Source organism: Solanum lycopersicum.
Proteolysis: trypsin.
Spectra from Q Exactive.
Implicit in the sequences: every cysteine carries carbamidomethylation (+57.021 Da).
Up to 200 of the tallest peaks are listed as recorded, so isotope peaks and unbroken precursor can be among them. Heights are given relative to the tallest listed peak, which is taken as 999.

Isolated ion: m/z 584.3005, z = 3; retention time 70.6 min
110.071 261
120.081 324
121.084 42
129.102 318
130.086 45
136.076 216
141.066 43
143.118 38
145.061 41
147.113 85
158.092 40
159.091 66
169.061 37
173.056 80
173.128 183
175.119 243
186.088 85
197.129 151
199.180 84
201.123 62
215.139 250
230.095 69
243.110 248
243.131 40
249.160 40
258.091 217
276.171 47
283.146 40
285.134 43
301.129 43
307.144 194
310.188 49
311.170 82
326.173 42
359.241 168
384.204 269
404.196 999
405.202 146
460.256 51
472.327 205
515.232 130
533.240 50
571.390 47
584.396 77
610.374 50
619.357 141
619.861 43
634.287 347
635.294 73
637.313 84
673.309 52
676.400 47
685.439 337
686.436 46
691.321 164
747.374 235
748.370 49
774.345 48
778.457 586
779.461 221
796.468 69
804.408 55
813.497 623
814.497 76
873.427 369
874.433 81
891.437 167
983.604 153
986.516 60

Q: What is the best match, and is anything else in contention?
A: {"VFHYGSISLITEPCK": 0.99}

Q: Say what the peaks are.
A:
ion	m/z
y1	147.113
y2	307.144
y3	404.196
y4	533.240
y5	634.287
y6	747.374
b3	384.204
b6	691.321
b7	804.408
b8	891.437
y1-H2O	129.102
y1-NH3	130.086
y4-H2O	515.232
b6-H2O	673.309
b8-H2O	873.427
b9-H2O	986.516
int GS	145.061
int SI-CO	173.128
int IT-H2O	197.129
int SI	201.123
int IT	215.139
int PC-CO	230.095
int PC	258.091
int FH	285.134
int HY	301.129
imm(H)	110.071
imm(F)	120.081
imm(Y)	136.076
imm(F) M+1	121.084
y3 M+1	405.202
y5 M+1	635.294
b8-H2O M+1	874.433
Likely interfering peptide: ANGIQNVLALR, charge 2, m/z 584.84; its peaks: y1 175.119, b2 186.088, b3 243.110, y3 359.241, y4 472.327, y5 571.390, y6 685.439, y7 813.497, y9 983.604